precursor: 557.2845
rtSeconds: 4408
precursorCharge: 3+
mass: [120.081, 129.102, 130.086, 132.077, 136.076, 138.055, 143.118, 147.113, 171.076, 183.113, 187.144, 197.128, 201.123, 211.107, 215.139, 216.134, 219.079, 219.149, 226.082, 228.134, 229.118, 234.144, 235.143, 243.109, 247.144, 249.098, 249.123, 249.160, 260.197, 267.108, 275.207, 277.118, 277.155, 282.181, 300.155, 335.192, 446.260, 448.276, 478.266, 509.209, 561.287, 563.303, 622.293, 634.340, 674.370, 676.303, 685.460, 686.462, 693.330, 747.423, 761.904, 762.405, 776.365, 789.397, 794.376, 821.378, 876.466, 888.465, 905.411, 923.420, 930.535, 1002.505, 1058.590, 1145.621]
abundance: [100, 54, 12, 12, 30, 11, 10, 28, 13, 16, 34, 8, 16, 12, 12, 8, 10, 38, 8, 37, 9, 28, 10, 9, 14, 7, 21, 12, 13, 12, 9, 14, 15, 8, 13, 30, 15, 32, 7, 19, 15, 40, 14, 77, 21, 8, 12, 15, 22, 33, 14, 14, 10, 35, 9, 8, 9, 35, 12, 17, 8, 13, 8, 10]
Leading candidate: NQEHLATELADLTSK 0.99
PTMs: none
Molecular formula: C70H116N20O27
Calculated mass: 1668.8319 Da
Precursor error: -0.1 ppm
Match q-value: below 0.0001
Source protein: Moesin (msna, A0A8P4G188)
Protein's organism: Dicentrarchus labrax
Residues the ladder does not order: N1-Q2, E3-H4
Annotated peaks: y1-H2O (129.102); y1-NH3 (130.086); y1 (147.113); y2-H2O (216.134); b2-NH3 (226.082); y2 (234.144); b2 (243.109); internal-LAD (300.155); y3 (335.192); y4 (448.276); b4 (509.209); y5 (563.303); b5 (622.293); y6 (634.340); b6-NH3 (676.303); b6 (693.330); y7 (747.423); b7-H2O (776.365); b7 (794.376); y8 (876.466); b8-H2O (905.411); b8 (923.420)

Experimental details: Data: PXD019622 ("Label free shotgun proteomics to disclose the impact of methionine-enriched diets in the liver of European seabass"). The sample originates from Dicentrarchus labrax. Sample details: material: liver; time: 85 days of feeding. Digestion protease: trypsin. Mass spectrometer: Q Exactive.